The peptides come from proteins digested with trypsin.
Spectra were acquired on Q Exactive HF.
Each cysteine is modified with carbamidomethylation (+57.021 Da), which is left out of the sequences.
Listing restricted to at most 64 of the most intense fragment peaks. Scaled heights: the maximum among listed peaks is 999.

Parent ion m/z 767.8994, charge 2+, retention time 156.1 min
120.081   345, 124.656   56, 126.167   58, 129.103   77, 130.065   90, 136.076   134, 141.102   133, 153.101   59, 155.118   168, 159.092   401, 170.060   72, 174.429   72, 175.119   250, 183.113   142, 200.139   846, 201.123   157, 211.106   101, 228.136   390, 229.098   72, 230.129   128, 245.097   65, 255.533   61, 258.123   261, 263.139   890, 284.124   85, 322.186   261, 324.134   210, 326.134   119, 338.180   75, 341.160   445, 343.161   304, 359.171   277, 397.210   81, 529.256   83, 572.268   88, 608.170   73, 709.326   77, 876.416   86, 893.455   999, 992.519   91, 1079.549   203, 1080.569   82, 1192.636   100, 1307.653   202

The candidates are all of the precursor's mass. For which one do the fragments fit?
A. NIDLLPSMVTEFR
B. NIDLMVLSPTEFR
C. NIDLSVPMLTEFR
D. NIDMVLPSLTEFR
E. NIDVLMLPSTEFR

C, peptide NIDLSVPMLTEFR.

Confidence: 99%
Fragment ions:
m/z 893.455: y7
m/z 200.139: a2
m/z 228.136: b2
m/z 120.081: imm(F)
m/z 343.161: b3
m/z 322.186: y2
m/z 175.119: y1
m/z 1079.549: y9
m/z 1307.653: y11
m/z 201.123: internal LS
m/z 183.113: internal LS-H2O
m/z 326.134: b3-NH3
m/z 211.106: b2-NH3
m/z 1192.636: y10
m/z 992.519: y8
m/z 876.416: y7-NH3
m/z 229.098: internal PM